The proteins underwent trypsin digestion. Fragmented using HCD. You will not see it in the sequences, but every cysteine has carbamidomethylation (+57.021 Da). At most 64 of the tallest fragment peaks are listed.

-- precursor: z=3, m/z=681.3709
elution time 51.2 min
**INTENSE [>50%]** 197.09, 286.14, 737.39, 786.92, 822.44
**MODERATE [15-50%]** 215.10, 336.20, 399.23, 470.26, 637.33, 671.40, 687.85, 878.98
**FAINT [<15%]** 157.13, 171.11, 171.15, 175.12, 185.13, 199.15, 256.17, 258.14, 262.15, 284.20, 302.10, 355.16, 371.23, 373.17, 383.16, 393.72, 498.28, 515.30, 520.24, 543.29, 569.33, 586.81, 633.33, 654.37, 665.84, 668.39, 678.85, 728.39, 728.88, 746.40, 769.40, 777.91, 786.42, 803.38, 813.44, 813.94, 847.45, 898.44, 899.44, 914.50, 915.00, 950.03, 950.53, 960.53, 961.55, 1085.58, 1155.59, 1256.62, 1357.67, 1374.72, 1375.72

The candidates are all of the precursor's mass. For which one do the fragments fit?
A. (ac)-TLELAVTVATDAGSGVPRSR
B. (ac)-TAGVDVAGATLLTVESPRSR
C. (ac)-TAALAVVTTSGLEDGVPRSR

C ((ac)-TAALAVVTTSGLEDGVPRSR). The number of matched b and y ions is 6 for A, 6 for B and 24 for C.

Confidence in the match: 0.99
Peaks accounted for:
  157.13 internal-AL-CO
  171.11 internal-AV
  171.15 internal-VV-CO
  175.12 y1
  185.13 internal-AL
  197.09 b2-H2O
  199.15 internal-VV
  215.10 b2
  256.17 internal-AAL
  258.14 a3
  262.15 y2
  284.20 internal-LAV
  286.14 b3
  302.10 internal-EDG
  336.20 y6^2
  371.23 a4
  393.72 y7^2
  399.23 b4
  470.26 b5
  498.28 y4-NH3
  515.30 y4
  543.29 y10^2
  569.33 b6
  586.81 y11^2
  637.33 y12^2
  654.37 y6-NH3
  668.39 b7
  671.40 y6
  678.85 y13-H2O^2
  687.85 y13^2
  728.88 y14-NH3^2
  737.39 y14^2
  769.40 y7-NH3
  777.91 y15-H2O^2
  786.42 y7
  786.92 y15^2
  813.44 y16-H2O^2
  822.44 y16^2
  878.98 y17^2
  898.44 y8-NH3
  899.44 y8-NH3 isotope
  914.50 y18^2
  950.03 y19^2
  950.53 y19^2 isotope
  1085.58 y10
  1155.59 y11-NH3
  1256.62 y12-NH3
  1357.67 y13-NH3